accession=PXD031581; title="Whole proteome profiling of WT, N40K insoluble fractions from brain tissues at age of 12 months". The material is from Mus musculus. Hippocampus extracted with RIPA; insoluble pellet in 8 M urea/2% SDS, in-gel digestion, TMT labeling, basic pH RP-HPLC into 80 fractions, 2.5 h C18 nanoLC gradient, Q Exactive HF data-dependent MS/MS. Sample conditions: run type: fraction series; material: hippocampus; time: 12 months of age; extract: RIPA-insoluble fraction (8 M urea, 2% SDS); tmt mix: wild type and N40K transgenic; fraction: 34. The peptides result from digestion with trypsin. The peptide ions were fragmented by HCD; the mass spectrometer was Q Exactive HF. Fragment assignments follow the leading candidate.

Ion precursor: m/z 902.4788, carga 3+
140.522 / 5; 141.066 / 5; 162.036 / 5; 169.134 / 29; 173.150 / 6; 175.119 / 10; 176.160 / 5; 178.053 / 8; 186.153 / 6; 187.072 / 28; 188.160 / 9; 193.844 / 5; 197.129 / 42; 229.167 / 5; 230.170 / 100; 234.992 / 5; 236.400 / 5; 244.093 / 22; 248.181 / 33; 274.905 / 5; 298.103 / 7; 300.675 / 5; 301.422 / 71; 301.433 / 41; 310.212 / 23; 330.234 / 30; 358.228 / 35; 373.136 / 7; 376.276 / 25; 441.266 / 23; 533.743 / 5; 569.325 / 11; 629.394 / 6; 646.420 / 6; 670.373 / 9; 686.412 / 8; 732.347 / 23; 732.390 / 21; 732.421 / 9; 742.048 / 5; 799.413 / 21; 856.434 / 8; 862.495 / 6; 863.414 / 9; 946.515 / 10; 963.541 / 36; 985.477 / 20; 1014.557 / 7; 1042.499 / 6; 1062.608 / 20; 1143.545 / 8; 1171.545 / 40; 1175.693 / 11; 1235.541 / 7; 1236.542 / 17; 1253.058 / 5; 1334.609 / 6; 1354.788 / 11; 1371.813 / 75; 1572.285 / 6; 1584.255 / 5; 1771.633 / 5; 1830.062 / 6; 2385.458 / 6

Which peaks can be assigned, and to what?
y1 376.276, y3 646.420, y5 862.495, y6 963.541, y7 1062.608, y8 1175.693, y10 1371.813, y10²⁺ 686.412, b1 358.228, b6 863.414, b10 1235.541, b11 1334.609, y3-NH3 629.394, y6-NH3 946.515, y10-NH3 1354.788, b2-CH4SO 441.266, b4-CH4SO 569.325, b5-CH4SO 670.373, b6-CH4SO 799.413, b7-CH4SO 856.434, b8-CH4SO 985.477, b9-CH4SO 1042.499, b10-CH4SO 1171.545, a1 330.234, internal GEG 244.093, internal PVL 310.212, internal EGEG 373.136, whole tag 230.170

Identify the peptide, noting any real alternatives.
(tmt)-QM(ox)AGTEGEGEVPVLVTSENRK(tmt)
Probability correct: 99%
Runners-up: nothing close